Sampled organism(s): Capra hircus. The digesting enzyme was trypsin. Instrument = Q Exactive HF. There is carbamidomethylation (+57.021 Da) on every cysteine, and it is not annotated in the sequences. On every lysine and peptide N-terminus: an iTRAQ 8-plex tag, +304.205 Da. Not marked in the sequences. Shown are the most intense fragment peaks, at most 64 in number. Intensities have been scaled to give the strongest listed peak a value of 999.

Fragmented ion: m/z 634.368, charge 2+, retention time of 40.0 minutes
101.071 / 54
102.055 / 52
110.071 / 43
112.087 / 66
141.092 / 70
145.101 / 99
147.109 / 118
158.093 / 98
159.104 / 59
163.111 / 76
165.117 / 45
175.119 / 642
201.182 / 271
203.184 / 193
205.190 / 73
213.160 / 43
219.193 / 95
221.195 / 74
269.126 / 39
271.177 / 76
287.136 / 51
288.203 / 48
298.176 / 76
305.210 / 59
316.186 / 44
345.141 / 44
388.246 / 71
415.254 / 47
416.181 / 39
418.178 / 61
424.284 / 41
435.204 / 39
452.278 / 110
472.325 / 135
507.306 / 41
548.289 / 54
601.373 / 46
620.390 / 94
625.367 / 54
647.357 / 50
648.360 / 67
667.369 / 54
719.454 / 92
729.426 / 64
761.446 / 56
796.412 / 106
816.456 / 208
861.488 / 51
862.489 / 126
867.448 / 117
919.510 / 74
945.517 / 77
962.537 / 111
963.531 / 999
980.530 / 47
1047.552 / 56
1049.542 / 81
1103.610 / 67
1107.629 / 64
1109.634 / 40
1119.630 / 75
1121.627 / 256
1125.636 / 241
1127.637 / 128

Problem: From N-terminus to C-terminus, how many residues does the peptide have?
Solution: Residues: 8.

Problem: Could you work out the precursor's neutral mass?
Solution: Evaluating 2 × (m/z − 1.00728) gives 1266.721 Da.

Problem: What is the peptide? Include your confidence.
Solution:
1. FSQEALLR (very high, 99%)

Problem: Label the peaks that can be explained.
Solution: [(175.119, "y1"), (816.456, "y7"), (472.325, "y4"), (867.448, "b5"), (962.537, "b6-18"), (452.278, "b1"), (796.412, "b4"), (158.093, "y1-17"), (271.177, "y2-17"), (112.087, "immonium R-17"), (729.426, "y6"), (305.210, "cleaved tag"), (667.369, "b3"), (101.071, "immonium Q"), (625.367, "precursor-18^2"), (102.055, "immonium E"), (288.203, "y2"), (980.530, "b6"), (601.373, "y5"), (345.141, "internal SQE"), (424.284, "a1")]
Probably co-isolated: TTLVIMER, charge 2, m/z 633.87; its peaks: y3 435.204, b2 507.306, y4 548.289, b3 620.390, y5 647.357, b4 719.454, y7 861.488